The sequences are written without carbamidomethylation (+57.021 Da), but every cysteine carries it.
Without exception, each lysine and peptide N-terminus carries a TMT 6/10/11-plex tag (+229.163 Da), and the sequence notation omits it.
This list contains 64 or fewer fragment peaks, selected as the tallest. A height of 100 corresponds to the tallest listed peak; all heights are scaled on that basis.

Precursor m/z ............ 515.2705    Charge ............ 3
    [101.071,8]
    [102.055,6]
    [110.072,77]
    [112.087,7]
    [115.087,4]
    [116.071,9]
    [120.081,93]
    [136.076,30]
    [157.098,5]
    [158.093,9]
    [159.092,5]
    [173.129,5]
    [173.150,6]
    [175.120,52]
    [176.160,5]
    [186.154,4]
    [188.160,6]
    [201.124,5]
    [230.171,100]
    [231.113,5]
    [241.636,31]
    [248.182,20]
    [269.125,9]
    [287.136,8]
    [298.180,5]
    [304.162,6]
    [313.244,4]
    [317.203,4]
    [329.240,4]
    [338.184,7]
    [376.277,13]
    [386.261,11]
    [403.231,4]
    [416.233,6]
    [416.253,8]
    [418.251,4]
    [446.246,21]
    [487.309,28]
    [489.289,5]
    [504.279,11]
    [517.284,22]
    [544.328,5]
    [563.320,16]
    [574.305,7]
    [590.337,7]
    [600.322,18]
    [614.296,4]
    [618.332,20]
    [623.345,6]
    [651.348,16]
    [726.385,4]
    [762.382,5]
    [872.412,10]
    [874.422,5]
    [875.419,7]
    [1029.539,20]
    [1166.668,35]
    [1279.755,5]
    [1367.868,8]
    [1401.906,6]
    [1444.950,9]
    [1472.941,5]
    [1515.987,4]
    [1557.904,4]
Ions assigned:
230.171: cleaved tag
120.081: imm(F)
175.120: y(1)
517.284: b(3)
446.246: b(2)
618.332: b(4)
600.322: b(4)-H2O
651.348: y(5)
504.279: y(4)
158.093: y(1)-NH3
101.071: imm(Q)
287.136: y(2)-NH3
590.337: a(4)
112.087: imm(R-NH3)
102.055: imm(E)
304.162: y(2)
489.289: a(3)
762.382: y(6)-NH3
403.231: y(3)
418.251: a(2)
317.203: b(1)
Ranking:
1) SEATFQFTVER, 99%
PTMs: only the fixed ones
Calculated monoisotopic mass: 1542.7881 Da
Error: +1.0 ppm
Intensity explained: 47%
Bond coverage: 9 of 10
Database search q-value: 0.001
Protein match: Ubiquitin carboxyl-terminal hydrolase 7 (USP7, Q93009)
Measured neutral mass: 1542.790 Da

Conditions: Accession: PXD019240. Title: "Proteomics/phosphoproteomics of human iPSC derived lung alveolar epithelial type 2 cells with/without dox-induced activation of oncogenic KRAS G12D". In terms of species, the sample is from Homo sapiens. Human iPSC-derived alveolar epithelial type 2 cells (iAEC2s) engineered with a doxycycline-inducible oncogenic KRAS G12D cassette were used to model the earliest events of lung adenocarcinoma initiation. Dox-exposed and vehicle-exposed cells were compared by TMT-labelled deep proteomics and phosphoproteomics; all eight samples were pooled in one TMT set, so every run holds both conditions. Sample details: strain: iPSC line with NKX2-1 GFP and SFTPC tdTomato reporters; material: iPSC-derived alveolar epithelial type 2 cells; genotype: doxycycline-inducible KRAS G12D in AAVS1; extract: whole proteome; tmt mix: doxycycline vs vehicle. Enzymatic digestion was performed using trypsin. Data acquired on Q Exactive HF-X. The peak lists were processed by MaxQuant, which moves fragments of known charge to their 1+ m/z.